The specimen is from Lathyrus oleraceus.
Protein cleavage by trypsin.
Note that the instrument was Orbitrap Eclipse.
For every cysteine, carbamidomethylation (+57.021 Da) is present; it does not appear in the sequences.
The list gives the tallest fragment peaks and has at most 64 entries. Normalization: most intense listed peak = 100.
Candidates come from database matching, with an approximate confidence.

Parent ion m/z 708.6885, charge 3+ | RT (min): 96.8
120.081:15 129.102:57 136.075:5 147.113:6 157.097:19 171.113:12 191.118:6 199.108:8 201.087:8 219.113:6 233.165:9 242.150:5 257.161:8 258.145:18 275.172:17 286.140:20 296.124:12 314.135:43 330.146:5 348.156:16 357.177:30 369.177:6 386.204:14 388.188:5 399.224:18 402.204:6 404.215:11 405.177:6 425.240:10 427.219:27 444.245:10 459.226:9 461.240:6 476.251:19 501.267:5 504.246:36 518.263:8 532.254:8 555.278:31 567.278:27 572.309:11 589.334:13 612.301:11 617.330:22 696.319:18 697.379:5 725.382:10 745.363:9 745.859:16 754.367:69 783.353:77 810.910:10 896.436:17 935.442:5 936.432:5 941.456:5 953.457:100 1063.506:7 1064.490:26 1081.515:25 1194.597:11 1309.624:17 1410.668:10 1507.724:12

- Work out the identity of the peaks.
  y(1) (147.113) | y(2) (275.172) | y(3) (404.215) | y(4) (567.278) | y(5) (696.319) | y(6) (783.353) | y(7) (896.436) | y(8) (953.457) | y(9) (1081.515) | y(10) (1194.597) | y(11) (1309.624) | y(12) (1410.668) | y(13) (1507.724) | y(13)++ (754.367) | y(14)++ (810.910) | b(2) (157.097) | b(3) (286.140) | b(4) (357.177) | b(5) (504.246) | b(6) (617.330) | y(2)-H2O (257.161) | y(3)-H2O (386.204) | y(8)-H2O (935.442) | y(8)-NH3 (936.432) | y(9)-H2O (1063.506) | y(9)-NH3 (1064.490) | y(9)-H2O++ (532.254) | y(13)-H2O++ (745.363) | y(13)-NH3++ (745.859) | a(2) (129.102) | a(3) (258.145) | a(5) (476.251) | a(6) (589.334) | internal GL (171.113) | internal AF-CO (191.118) | internal PT (199.108) | internal EA (201.087) | internal AF (219.113) | internal LQ (242.150) | internal PTD-H2O (296.124) | internal PTD (314.135) | internal EAF-H2O (330.146) | internal EAF (348.156) | internal IPTD (427.219) | internal EAFI (461.240) | internal PTDLQ (555.278) | internal PTDLQG (612.301) | immonium F (120.081) | immonium Y (136.075)

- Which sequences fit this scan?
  {"GVEAFIPTDLQGLSEYEQK": "very strong, 99%"}

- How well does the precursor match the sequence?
  Calculated m/z: 708.6880; error: +0.7 ppm.

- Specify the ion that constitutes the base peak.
  m/z: 953.457 | Ion: y(8) | Description: the last 8 residues (GLSEYEQK), charge 1+

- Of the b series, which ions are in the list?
  b2, b3, b4, b5 and b6.